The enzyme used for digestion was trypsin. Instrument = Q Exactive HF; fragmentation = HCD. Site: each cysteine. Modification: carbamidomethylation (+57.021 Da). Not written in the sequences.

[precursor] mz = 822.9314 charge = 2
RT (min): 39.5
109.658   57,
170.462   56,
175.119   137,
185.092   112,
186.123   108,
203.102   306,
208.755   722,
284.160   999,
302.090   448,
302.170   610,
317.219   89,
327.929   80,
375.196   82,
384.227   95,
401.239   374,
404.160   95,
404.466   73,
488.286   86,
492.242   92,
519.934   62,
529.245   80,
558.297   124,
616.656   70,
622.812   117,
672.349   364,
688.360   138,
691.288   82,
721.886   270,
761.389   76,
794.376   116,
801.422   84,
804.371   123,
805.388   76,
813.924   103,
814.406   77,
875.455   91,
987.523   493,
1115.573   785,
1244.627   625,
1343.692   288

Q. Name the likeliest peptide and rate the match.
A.
* TTVVEGAGNKAEIAER, 99%

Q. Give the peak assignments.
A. 175.119: y1, 185.092: b2-H2O, 203.102: b2, 284.160: b3-H2O, 302.170: b3, 375.196: y3, 401.239: b4, 488.286: y4, 558.297: y11^2+, 622.812: y12^2+, 672.349: y13^2+, 688.360: y6, 721.886: y14^2+, 813.924: precursor-H2O^2+, 814.406: precursor-NH3^2+, 987.523: y9, 1115.573: y11, 1244.627: y12, 1343.692: y13

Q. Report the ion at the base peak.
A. m/z 284.160 is assigned as b3-H2O, that is, the first 3 residues (TTV), charge 1+ after loss of water.

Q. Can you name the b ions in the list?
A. b2, b3 and b4.